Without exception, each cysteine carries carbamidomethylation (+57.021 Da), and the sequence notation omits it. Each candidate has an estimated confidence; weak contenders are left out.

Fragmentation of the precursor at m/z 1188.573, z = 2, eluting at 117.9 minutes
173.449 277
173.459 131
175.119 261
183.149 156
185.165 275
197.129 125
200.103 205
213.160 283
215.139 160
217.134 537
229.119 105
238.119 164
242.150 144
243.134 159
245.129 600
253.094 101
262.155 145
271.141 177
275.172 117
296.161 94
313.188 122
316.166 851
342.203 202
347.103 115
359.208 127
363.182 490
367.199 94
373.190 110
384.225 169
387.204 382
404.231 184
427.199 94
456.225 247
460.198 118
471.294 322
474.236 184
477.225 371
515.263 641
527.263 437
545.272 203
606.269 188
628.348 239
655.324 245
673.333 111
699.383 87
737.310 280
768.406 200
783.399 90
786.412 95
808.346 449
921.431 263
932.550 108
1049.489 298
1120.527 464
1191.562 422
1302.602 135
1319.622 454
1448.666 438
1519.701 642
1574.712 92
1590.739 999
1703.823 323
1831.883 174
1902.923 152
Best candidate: GTPFAAQIAAEQAAQIAMENGMR (99%)
Elemental formula: C100H162N30O33S2 | Calculated monoisotopic mass: 2375.1362 Da | Explained intensity: 77% | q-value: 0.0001 | Taxon: Fusobacterium nucleatum | Neutral mass: 2375.131 Da | Residues the ladder does not order: G1-A5, G21-M22
Marked peaks:
175.12,y1
363.18,y3
477.23,y4
606.27,y5
737.31,y6
808.35,y7
921.43,y8
1049.49,y9
1120.53,y10
1191.56,y11
1319.62,y12
1448.67,y13
1519.70,y14
1590.74,y15
1703.82,y16
1831.88,y17
1902.92,y18
474.24,b5
545.27,b6
673.33,b7
786.41,b8
460.20,y4-NH3
1302.60,y12-NH3
238.12,b3-H2O
456.23,b5-H2O
527.26,b6-H2O
655.32,b7-H2O
768.41,b8-H2O
200.10,AQ internal
217.13,PF-CO internal
242.15,QI internal
245.13,PF internal
271.14,AAQ internal
313.19,AQI internal
316.17,PFA internal
384.23,AAQI internal
387.20,PFAA internal
515.26,PFAAQ internal
628.35,PFAAQI internal

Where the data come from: The sample derives from Fusobacterium nucleatum subsp. nucleatum ATCC 23726. The sample: strain: ATCC 23726; material: cells; genome: NZ_CP028109.1. The digest was prepared with trypsin. The instrument was Orbitrap Fusion, and the fragmentation method was HCD.